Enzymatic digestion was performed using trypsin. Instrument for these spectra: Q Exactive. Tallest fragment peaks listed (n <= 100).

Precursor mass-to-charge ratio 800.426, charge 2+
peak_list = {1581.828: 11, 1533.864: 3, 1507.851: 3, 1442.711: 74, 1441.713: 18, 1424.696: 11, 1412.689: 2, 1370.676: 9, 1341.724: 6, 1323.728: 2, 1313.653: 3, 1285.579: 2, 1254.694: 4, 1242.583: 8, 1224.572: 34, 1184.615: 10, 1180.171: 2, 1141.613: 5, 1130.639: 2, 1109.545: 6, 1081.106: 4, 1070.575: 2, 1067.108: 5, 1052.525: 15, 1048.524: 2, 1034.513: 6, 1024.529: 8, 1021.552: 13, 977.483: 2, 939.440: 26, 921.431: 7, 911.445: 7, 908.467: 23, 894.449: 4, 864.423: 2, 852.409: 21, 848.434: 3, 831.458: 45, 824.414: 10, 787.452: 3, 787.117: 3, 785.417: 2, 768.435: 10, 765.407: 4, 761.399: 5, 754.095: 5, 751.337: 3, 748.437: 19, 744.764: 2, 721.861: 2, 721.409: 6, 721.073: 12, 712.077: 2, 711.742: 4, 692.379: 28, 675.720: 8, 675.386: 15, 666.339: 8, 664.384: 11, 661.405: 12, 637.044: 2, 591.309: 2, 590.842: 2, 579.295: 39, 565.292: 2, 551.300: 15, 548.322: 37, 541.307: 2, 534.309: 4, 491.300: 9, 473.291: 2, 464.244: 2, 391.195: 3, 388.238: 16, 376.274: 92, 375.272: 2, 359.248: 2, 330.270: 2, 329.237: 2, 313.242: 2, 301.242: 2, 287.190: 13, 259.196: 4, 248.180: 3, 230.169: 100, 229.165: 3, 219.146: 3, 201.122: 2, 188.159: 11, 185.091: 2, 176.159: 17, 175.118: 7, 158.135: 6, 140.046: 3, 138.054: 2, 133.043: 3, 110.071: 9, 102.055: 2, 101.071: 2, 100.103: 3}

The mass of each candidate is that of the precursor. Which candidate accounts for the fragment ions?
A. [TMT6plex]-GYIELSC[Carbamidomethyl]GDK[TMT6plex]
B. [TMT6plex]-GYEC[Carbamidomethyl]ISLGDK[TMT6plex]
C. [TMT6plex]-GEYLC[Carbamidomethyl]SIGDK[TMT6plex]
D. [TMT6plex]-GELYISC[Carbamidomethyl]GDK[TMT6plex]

C = [TMT6plex]-GEYLC[Carbamidomethyl]SIGDK[TMT6plex].

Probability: 0.99
Peak assignments:
| m/z | ion |
|---|---|
| 102.055 | imm. E |
| 133.043 | imm. C(cam) |
| 201.122 | internal SI |
| 230.169 | intact tag |
| 259.196 | a1 |
| 287.190 | b1 |
| 359.248 | y1-NH3 |
| 376.274 | y1 |
| 388.238 | a2 |
| 473.291 | y2-H2O |
| 491.300 | y2 |
| 548.322 | y3 |
| 551.300 | a3 |
| 579.295 | b3 |
| 661.405 | y4 |
| 664.384 | a4 |
| 692.379 | b4 |
| 748.437 | y5 |
| 824.414 | a5 |
| 852.409 | b5 |
| 908.467 | y6 |
| 911.445 | a6 |
| 921.431 | b6-H2O |
| 939.440 | b6 |
| 1021.552 | y7 |
| 1024.529 | a7 |
| 1034.513 | b7-H2O |
| 1052.525 | b7 |
| 1109.545 | b8 |
| 1184.615 | y8 |
| 1224.572 | b9 |
| 1313.653 | y9 |